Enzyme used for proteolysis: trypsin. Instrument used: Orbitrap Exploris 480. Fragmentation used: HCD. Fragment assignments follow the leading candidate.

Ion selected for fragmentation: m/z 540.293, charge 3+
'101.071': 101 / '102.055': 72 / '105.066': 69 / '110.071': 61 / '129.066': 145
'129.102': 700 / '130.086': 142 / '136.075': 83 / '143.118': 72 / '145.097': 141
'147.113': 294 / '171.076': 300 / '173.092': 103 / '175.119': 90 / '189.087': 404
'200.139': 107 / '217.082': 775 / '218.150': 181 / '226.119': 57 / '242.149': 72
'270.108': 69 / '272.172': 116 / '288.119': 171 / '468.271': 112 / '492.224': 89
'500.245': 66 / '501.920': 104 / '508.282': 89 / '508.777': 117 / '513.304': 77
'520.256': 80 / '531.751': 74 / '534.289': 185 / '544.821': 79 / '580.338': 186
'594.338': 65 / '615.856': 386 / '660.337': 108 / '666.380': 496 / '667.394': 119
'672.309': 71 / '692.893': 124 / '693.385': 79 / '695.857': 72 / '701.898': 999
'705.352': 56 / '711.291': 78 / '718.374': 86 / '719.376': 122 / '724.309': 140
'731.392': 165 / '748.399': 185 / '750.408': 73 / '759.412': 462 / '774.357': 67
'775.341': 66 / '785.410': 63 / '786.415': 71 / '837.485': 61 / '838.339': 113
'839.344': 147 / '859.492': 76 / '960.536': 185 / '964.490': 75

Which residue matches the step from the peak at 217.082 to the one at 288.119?
The gap equals 71.037 and corresponds to alanine (A), which has a residue mass of 71.037.

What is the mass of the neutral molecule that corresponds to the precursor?
1617.857 Da, calculated as (m/z − 1.00728) × 3.

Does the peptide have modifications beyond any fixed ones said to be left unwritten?
None to report.

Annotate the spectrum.
102.055 immonium E, 129.102 y1-H2O, 130.086 y1-NH3, 145.097 int. AT-CO, 147.113 y1, 173.092 int. AT, 189.087 a2, 200.139 y2-H2O, 217.082 b2, 218.150 y2, 270.108 b3-H2O, 288.119 b3, 468.271 y14 3+, 513.304 y5-H2O, 534.289 p-H2O 3+, 544.821 y10 2+, 580.338 y11 2+, 615.856 y12 2+, 666.380 y13 2+, 692.893 y14-H2O 2+, 693.385 y14-NH3 2+, 701.898 y14 2+, 731.392 y7, 750.408 y15-H2O 2+, 759.412 y15 2+, 859.492 y8, 960.536 y9

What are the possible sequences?
1) TDATAAKTKAEEALAK, 99%